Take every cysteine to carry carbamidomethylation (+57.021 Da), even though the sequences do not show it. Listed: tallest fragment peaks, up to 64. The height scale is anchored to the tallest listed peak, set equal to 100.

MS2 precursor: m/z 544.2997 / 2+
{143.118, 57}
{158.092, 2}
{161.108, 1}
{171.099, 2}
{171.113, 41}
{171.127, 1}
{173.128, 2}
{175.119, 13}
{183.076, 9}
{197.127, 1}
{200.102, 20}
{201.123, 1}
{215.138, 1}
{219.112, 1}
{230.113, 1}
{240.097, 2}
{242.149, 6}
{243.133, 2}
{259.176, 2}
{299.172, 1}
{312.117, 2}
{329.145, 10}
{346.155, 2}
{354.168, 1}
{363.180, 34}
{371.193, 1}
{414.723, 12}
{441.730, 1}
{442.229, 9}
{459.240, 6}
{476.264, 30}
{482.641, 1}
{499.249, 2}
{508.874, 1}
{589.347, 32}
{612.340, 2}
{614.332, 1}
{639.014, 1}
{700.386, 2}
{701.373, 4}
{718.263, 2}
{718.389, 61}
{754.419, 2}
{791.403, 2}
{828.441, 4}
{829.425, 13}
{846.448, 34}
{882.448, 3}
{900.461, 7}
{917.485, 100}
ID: AVAQELIGMR (firm, 99%)
Modified residues: none
Monoisotopic mass: 1086.5856 Da
Precursor error: -0.7 ppm
Intensity explained: 90%
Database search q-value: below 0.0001
Observed mass: 1086.585 Da
Peaks accounted for: 175.119 is y1, 363.180 is y3, 476.264 is y4, 589.347 is y5, 718.389 is y6, 846.448 is y7, 917.485 is y8, 171.113 is b2, 242.149 is b3, 499.249 is b5, 158.092 is y1-NH3, 346.155 is y3-NH3, 700.386 is y6-H2O, 828.441 is y7-H2O, 829.425 is y7-NH3, 414.723 is y7-H2O^2, 900.461 is y8-NH3, 143.118 is a2, 200.102 is int AQ, 215.138 is int EL-CO, 243.133 is int EL, 299.172 is int VAQ, 329.145 is int AQE, 371.193 is int QEL, 442.229 is int AQEL

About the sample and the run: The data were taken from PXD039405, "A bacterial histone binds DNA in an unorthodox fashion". Experimental condition: organism: Bdellovibrio bacteriovorus; material: cells; extract: whole cell extract; method: Q Exactive, HCD, 120 min gradient. Proteins were digested with trypsin. The peptide ions were fragmented by HCD.